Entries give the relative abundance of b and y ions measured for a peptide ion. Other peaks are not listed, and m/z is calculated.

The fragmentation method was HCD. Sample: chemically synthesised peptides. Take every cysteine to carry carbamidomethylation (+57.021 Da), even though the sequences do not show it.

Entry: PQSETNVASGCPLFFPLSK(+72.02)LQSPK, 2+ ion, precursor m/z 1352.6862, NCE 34
(147.113, 2073) (y1);
(226.119, 5712) (b2);
(244.166, 3032) (y2);
(313.151, 3371) (b3);
(331.198, 2428) (y3);
(442.193, 3535) (b4);
(572.340, 2442) (y5);
(657.284, 2978) (b6);
(756.352, 3091) (b7);
(827.389, 1539) (b8);
(859.488, 3086) (y7);
(1069.625, 9999) (y9);
(1216.694, 2995) (y10);
(1363.762, 1582) (y11);
(1573.899, 3181) (y13)

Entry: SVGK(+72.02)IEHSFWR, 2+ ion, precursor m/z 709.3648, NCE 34
(175.119, 2695) (y1);
(187.108, 3259) (b2);
(244.129, 393) (b3);
(361.198, 1063) (y2);
(366.682, 622) (y5 2+);
(431.204, 193) (y6 2+);
(444.245, 2744) (b4);
(487.746, 821) (y7 2+);
(508.267, 1180) (y3);
(557.329, 305) (b5);
(587.804, 1007) (y8 2+);
(595.299, 4289) (y4);
(616.315, 5849) (y9 2+);
(665.849, 789) (y10 2+);
(686.372, 150) (b6);
(732.358, 6918) (y5);
(823.431, 483) (b7);
(861.400, 9999) (y6);
(910.463, 283) (b8);
(974.484, 9960) (y7);
(1057.531, 514) (b9);
(1174.600, 1238) (y8);
(1231.622, 8153) (y9);
(1243.611, 98) (b10)

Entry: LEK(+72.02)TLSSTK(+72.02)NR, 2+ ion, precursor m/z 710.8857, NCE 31
(175.119, 3891) (y1);
(243.134, 1792) (b2);
(289.162, 1671) (y2);
(443.250, 3542) (b3);
(544.298, 1120) (b4);
(589.822, 1211) (y9 2+);
(590.326, 1527) (y4);
(654.344, 268) (y10 2+);
(677.358, 4438) (y5);
(764.390, 9999) (y6);
(877.474, 7143) (y7);
(978.521, 8476) (y8);
(1178.638, 3164) (y9);
(1307.680, 442) (y10)

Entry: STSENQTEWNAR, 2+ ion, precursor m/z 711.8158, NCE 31
(175.119, 9999) (y1);
(189.087, 2452) (b2);
(246.156, 840) (y2);
(360.199, 1618) (y3);
(509.739, 238) (y8 2+);
(519.205, 611) (b5);
(546.278, 1948) (y4);
(675.321, 2108) (y5);
(776.369, 4008) (y6);
(877.353, 102) (b8);
(904.427, 916) (y7);
(1018.470, 2807) (y8);
(1147.513, 838) (y9);
(1234.545, 1049) (y10)

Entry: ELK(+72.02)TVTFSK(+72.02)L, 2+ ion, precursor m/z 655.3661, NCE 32
(132.102, 4775) (y1);
(243.134, 1142) (b2);
(332.218, 9999) (y2);
(372.711, 103) (b6 2+);
(419.250, 3899) (y3);
(434.245, 360) (y7 2+);
(443.250, 5659) (b3);
(489.761, 80) (b8 2+);
(544.298, 2446) (b4);
(566.318, 1368) (y4);
(643.366, 2081) (b5);
(667.366, 792) (y5);
(744.414, 1257) (b6);
(766.435, 225) (y6);
(867.482, 693) (y7);
(891.482, 602) (b7);
(978.514, 342) (b8);
(1067.598, 16) (y8);
(1178.630, 101) (b9)

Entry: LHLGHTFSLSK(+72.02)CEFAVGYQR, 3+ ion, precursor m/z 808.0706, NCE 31
(175.119, 2654) (y1);
(251.150, 443) (b2);
(303.178, 1087) (y2);
(347.188, 606) (y6 2+);
(447.235, 59) (b8 2+);
(466.241, 2254) (y3);
(503.777, 100) (b9 2+);
(523.262, 9999) (y4);
(622.331, 2602) (y5);
(693.368, 5458) (y6);
(708.832, 832) (y11 2+);
(791.888, 74) (b13 2+);
(806.431, 310) (b7);
(808.891, 688) (y13 2+);
(840.436, 5205) (y7);
(932.949, 73) (y15 2+);
(969.479, 5434) (y8);
(1093.579, 675) (b10)

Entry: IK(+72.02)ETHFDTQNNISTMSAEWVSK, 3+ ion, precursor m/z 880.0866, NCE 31
(147.113, 1744) (y1);
(234.145, 4431) (y2);
(314.207, 3979) (b2);
(333.213, 2284) (y3);
(341.182, 893) (b5 2+);
(443.250, 1916) (b3);
(472.230, 1302) (b7 2+);
(519.293, 3359) (y4);
(544.298, 364) (b4);
(586.783, 2059) (b9 2+);
(643.804, 3418) (b10 2+);
(648.335, 2479) (y5);
(681.357, 1112) (b5);
(700.826, 3376) (b11 2+);
(719.372, 1493) (y6);
(757.368, 3044) (b12 2+);
(800.884, 115) (b13 2+);
(806.404, 6684) (y7);
(828.425, 270) (b6);
(848.404, 1277) (y15 2+);
(937.445, 4860) (y8);
(943.452, 1468) (b7);
(979.452, 188) (y17 2+);
(1038.492, 3549) (y9);
(1044.500, 1816) (b8);
(1060.484, 213) (b18 2+);
(1125.525, 9999) (y10);
(1153.523, 189) (b19 2+);
(1172.558, 1145) (b9);
(1238.609, 1256) (y11);
(1286.601, 594) (b10);
(1400.644, 643) (b11);
(1466.694, 279) (y13)

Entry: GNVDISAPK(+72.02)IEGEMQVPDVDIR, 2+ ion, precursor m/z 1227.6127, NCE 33
(172.072, 1806) (b2);
(175.119, 3752) (y1);
(271.140, 698) (b3);
(288.203, 9999) (y2);
(386.167, 2481) (b4);
(403.230, 998) (y3);
(499.251, 627) (b5);
(502.298, 2942) (y4);
(586.283, 543) (b6);
(714.378, 7680) (y6);
(813.446, 979) (y7);
(941.505, 454) (y8);
(1072.546, 1248) (y9);
(1258.610, 1687) (y11);
(1387.652, 2140) (y12);
(1500.736, 1088) (y13);
(1797.905, 2145) (y15);
(1868.942, 440) (y16)